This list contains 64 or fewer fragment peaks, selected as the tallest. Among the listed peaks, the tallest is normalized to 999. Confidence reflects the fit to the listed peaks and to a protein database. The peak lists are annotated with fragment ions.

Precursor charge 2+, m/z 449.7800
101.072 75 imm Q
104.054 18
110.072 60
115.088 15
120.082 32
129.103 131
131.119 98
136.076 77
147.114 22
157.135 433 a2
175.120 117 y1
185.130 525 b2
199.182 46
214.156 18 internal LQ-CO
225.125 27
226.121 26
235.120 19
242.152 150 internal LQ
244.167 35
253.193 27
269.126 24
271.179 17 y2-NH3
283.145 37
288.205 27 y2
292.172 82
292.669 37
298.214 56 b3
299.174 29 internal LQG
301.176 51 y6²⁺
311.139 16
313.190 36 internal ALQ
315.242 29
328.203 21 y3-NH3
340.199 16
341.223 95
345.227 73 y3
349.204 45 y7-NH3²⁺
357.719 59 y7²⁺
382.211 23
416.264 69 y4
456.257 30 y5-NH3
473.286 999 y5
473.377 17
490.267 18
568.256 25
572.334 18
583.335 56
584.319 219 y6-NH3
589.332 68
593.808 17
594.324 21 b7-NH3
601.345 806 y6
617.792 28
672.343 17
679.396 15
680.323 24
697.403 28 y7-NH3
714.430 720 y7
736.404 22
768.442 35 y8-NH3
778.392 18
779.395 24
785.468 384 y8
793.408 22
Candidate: LALQGAGIR
Probability: 99%
Monoisotopic mass: 897.5396 Da | Error: +6.5 ppm | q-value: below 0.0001 | Source protein: Phosphoglucosamine mutase (glmM, A0A8S0WEQ4)

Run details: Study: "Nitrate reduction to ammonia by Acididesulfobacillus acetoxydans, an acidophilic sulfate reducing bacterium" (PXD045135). The material is from Acididesulfobacillus acetoxydans. Sample conditions: strain: DSM 29876; material: cells; medium: anoxic basal medium with glycerol and yeast extract; time: mid-exponential phase; treatment: nitrate as electron acceptor (20 mM nitrate). Peptides were produced with trypsin as the protease. The mass spectrometer used was Orbitrap Exploris 480, with HCD as the fragmentation method.